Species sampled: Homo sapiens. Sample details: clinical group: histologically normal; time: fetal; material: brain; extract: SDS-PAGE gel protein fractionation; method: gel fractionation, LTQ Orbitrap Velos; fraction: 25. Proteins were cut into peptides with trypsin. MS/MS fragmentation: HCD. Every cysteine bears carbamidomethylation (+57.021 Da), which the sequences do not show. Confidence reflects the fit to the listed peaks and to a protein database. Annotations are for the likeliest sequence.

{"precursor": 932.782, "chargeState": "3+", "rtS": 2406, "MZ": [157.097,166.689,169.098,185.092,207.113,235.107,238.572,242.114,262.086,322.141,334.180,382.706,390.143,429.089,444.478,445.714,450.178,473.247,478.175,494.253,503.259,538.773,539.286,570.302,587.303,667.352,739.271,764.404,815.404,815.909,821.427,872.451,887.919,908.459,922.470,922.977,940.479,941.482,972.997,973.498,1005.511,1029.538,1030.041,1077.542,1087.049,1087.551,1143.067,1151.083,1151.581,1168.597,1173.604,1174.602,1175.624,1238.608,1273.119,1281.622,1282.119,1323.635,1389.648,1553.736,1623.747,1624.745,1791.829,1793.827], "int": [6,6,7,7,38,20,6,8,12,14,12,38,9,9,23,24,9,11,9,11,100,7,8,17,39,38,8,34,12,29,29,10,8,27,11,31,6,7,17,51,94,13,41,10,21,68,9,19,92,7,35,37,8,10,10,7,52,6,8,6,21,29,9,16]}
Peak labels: {"473.247": "y_5", "570.302": "y_6 +P", "667.352": "y_7 +P", "334.180": "y_7^2", "764.404": "y_8 +P", "382.706": "y_8^2", "821.427": "y_9 +G", "908.459": "y_10 +S", "1005.511": "y_11 +P", "503.259": "y_11^2", "538.773": "y_12^2 +A", "1173.604": "y_13 +P", "587.303": "y_13^2", "815.404": "y_18^2", "922.470": "y_20^2 +TI", "972.997": "y_21^2 +T", "1029.538": "y_22^2 +L", "1087.049": "y_23^2 +D", "1151.083": "y_24^2 +Q", "739.271": "b_6", "1323.635": "b_11", "1623.747": "b_15", "1791.829": "b_17 +PA", "494.253": "y_11-H2O^2", "478.175": "b_4-H2O", "157.097": "int. PS-CO", "169.098": "int. AP", "185.092": "int. PS", "207.113": "int. FS-CO", "235.107": "int. FS", "242.114": "int. PSG", "1174.602": "y_13 iso1", "1624.745": "b_15 iso1"}
Putative peptide: (carb)-SFSMQDLTTIRGDGAPAPSGPPPPGSGR
Conf.: secure
Runners-up: none
Mods: carbamylation on the N-terminus | Chemical formula: C118H186N36O41S | Theoretical neutral mass: 2795.3297 Da | Matched intensity: 57% | Observed mass: 2795.324 Da | Residues the ladder does not order: S1-M4, T9-I10, G12-A15, P24-R28